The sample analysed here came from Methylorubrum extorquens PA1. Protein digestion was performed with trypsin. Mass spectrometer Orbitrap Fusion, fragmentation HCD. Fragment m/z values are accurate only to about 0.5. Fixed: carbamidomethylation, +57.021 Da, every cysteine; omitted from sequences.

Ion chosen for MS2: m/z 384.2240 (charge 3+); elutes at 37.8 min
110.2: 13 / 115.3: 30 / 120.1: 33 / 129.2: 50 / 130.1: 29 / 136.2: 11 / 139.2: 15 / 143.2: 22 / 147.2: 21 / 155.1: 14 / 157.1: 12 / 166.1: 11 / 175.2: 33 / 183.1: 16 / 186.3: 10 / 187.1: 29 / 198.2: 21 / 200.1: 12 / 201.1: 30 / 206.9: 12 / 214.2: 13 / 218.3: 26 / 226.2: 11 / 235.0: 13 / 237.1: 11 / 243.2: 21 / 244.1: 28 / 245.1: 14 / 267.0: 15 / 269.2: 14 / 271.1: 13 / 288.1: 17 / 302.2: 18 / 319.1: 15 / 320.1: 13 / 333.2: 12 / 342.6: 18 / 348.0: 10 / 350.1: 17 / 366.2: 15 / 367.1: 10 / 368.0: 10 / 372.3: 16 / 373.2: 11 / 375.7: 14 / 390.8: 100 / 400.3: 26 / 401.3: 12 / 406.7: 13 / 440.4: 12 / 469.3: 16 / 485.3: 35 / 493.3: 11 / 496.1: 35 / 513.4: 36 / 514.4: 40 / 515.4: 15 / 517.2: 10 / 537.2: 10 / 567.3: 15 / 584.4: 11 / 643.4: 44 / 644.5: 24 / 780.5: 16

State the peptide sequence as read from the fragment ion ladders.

For the precursor at m/z 384.2240 in charge state 3+, the neutral mass is 1149.650 Da.

The y ladder begins at 19.018 (water plus a proton) and is read from the C-terminus:
y1 175.2: +156.2 = R
y2 288.1: +112.9 = L/I
y4 514.4: +226.3 = possibly E + P, or L/I + L/I (order not shown)
y5 643.4: +129.0 = E
y6 780.5: +137.1 = H
Going from the last y ion to the whole peptide (MH+): 370.2 = an open gap

Sequence with mass gaps: [370.2]HE[226.3]LR. L stands for leucine or isoleucine, which have the same mass.

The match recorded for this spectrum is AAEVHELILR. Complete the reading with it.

370.2: AAEV, 370.185 by calculation
226.3: LI, 226.168 by calculation
Its calculated mass is 1149.651 Da, and the precursor gives 1149.650.

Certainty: 99%
Ions assigned:
imm. H: 110.2
b2: 143.2
y1-H2O: 157.1
y1: 175.2
y3^2: 201.1
a3: 244.1
y2: 288.1
b6^2: 319.1
b7^2: 375.7
y6^2: 390.8
y7^2: 440.4
y4: 514.4
y4 13C: 515.4
y5: 643.4
y5 13C: 644.5
y6: 780.5